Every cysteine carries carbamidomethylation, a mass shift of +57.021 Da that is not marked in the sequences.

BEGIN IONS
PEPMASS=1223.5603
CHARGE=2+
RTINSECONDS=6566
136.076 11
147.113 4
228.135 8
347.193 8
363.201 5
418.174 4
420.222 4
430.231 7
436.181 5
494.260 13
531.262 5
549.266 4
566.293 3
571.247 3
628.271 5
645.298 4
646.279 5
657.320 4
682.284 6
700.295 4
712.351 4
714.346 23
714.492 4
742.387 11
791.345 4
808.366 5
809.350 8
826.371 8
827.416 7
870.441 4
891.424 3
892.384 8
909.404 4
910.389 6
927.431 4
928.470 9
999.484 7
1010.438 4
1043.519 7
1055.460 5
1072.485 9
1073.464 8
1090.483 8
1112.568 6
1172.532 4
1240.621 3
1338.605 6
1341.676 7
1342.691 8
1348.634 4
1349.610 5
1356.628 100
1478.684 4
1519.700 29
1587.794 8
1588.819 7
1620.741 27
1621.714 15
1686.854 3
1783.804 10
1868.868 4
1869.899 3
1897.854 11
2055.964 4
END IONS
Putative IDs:
  GGIYGTNYTYPSEDTIGYFAEK (0.99)
Modified residues: none
Formula: C112H156N24O38
Mass error: +2.0 ppm
Bond coverage: 13 of 21
Observed mass: 2445.106 Da
Order not shown by the fragments: G1-I3, Y4-T6, P11-S12, E13-D14, T15-I16, A20-E21
Fragment matches: imm(Y) = 136.076, y1 = 147.113, b3 = 228.135, y3 = 347.193, internal YGTN = 436.181, y4 = 494.260, b6-H2O = 531.262, b6 = 549.266, b7-H2O = 645.298, b7-NH3 = 646.279, y5 = 657.320, y6 = 714.346, b8-H2O = 808.366, b8-NH3 = 809.350, b8 = 826.371, b9-H2O = 909.404, b9-NH3 = 910.389, b9 = 927.431, y8 = 928.470, b10-H2O = 1072.485, b10-NH3 = 1073.464, b10 = 1090.483, y10 = 1172.532, y12-H2O = 1338.605, y12 = 1356.628, y13 = 1519.700, y14 = 1620.741, y15 = 1783.804, y16 = 1897.854

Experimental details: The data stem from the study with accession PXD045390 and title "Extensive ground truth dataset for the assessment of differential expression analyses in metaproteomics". Proteolysis was carried out with trypsin. Which instrument and fragmentation? Orbitrap Exploris 480 and HCD.